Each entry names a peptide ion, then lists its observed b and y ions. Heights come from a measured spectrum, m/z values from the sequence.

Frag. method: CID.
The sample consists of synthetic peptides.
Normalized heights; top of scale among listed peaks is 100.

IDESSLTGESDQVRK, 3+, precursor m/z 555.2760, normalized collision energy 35
229.118	13	b2
265.674	1	y4²⁺
303.214	1	y2
358.161	3	b3
366.704	1	y6²⁺
402.282	1	y3
431.225	1	y7²⁺
445.193	2	b4
459.736	4	y8²⁺
510.259	5	y9²⁺
530.341	1	y4
532.225	1	b5
566.801	6	y10²⁺
610.318	12	y11²⁺
645.309	1	b6
645.368	1	y5
653.833	28	y12²⁺
718.355	100	y13²⁺
732.400	1	y6
746.357	1	b7
759.358	1	b14²⁺
775.868	64	y14²⁺
803.378	1	b8
861.442	1	y7
918.464	1	y8
932.421	1	b9
1019.453	1	b10
1019.512	1	y9
1134.480	1	b11
1262.538	1	b12
1361.607	1	b13

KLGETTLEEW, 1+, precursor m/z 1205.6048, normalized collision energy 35
428.250	3	b4
463.182	1	y3
529.298	5	b5
576.266	1	y4
630.346	7	b6
677.314	1	y5
743.430	30	b7
778.362	2	y6
872.472	55	b8
907.404	1	y7
964.426	3	y8
1001.515	100	b9
1077.510	7	y9

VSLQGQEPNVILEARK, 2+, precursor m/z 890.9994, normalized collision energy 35
300.192	1	b3
303.214	1	y2
374.251	12	y3
428.250	3	b4
471.790	1	y8²⁺
485.272	2	b5
503.294	13	y4
520.317	3	y9²⁺
584.838	1	y10²⁺
613.330	4	b6
616.378	26	y5
677.378	12	y12²⁺
729.462	26	y6
741.407	12	y13²⁺
742.373	13	b7
797.949	35	y14²⁺
817.947	5	b15²⁺
828.530	6	y7
839.426	2	b8
841.465	15	y15²⁺
942.573	4	y8
953.469	3	b9
1039.626	100	y9
1052.537	11	b10
1165.621	10	b11
1168.668	34	y10
1278.705	6	b12
1296.727	10	y11
1353.749	33	y12
1407.748	5	b13
1478.785	2	b14
1481.807	2	y13
1594.891	1	y14
1634.886	2	b15

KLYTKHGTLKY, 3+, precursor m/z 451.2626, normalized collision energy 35
182.081	21	y1
203.128	1	b3²⁺
212.134	1	y3²⁺
242.186	4	b2
310.176	5	y2
317.700	2	b5²⁺
359.698	100	y6²⁺
386.229	6	b6²⁺
405.250	2	b3
414.740	3	b7²⁺
423.260	3	y3
423.745	3	y7²⁺
465.264	12	b8²⁺
474.269	8	y8²⁺
506.297	4	b4
521.806	19	b9²⁺
524.308	3	y4
555.801	53	y9²⁺
581.329	22	y5
585.853	35	b10²⁺
612.343	76	y10²⁺
634.392	29	b5
718.388	10	y6
771.451	1	b6
828.473	1	b7
846.483	1	y7
929.520	3	b8
947.531	2	y8
1042.604	2	b9
1110.594	1	y9

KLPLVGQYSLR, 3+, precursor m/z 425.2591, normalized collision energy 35
170.123	1	b3²⁺
175.119	4	y1
188.121	1	y3²⁺
242.186	17	b2
269.653	24	y4²⁺
276.199	10	b5²⁺
288.203	7	y2
304.710	16	b6²⁺
333.682	23	y5²⁺
339.239	2	b3
362.193	50	y6²⁺
368.739	53	b7²⁺
375.235	56	y3
411.727	11	y7²⁺
450.271	38	b8²⁺
452.323	37	b4
468.269	5	y8²⁺
493.787	5	b9²⁺
516.795	57	y9²⁺
538.298	100	y4
550.329	3	b10²⁺
551.392	81	b5
573.338	4	y10²⁺
608.413	17	b6
666.357	10	y5
723.378	18	y6
736.472	16	b7
822.447	1	y7
899.535	1	b8
935.531	1	y8
986.567	1	b9

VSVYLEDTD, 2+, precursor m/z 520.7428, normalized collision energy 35
187.108	87	b2
235.092	8	y2
286.176	45	b3
350.119	34	y3
449.239	100	b4
479.162	78	y4
562.324	96	b5
592.246	56	y5
691.366	91	b6
755.309	41	y6
806.393	5	b7
854.378	45	y7
907.441	7	b8
941.410	5	y8